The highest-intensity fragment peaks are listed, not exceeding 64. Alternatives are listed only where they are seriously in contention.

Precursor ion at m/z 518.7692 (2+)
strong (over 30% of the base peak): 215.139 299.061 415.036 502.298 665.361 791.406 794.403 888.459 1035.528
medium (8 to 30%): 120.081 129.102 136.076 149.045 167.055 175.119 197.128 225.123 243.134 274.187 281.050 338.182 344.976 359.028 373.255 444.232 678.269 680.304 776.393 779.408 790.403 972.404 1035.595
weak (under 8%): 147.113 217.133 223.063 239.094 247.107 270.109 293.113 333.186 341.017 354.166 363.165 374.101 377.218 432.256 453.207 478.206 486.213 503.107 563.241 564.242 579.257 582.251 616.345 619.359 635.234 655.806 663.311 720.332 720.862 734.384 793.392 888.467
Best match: EIEYEVVR (0.99)
Theoretical neutral mass: 1035.5237 Da
Error: +0.2 ppm
Matched intensity: 31%
Precursor neutral mass: 1035.524 Da
Annotated peaks:
175.12,y1 +R
274.19,y2 +V
373.26,y3 +V
502.30,y4 +E
665.36,y5 +Y
333.19,y5^2
794.40,y6 +E
243.13,b2 +EI
776.39,y6-18
225.12,b2-18
354.17,b3-18
215.14,a2
136.08,imm. Y

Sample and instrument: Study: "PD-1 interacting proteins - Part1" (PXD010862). Sampled organism(s): Mus musculus. Sample conditions: material: CD4+ effector T cells; extract: Strep-Tactin affinity purification of PD-1 complexes. Digest: trypsin. Data were collected on Orbitrap Fusion Lumos. Multiply charged fragments may be listed at their singly charged m/z, since the data were charge-deconvoluted.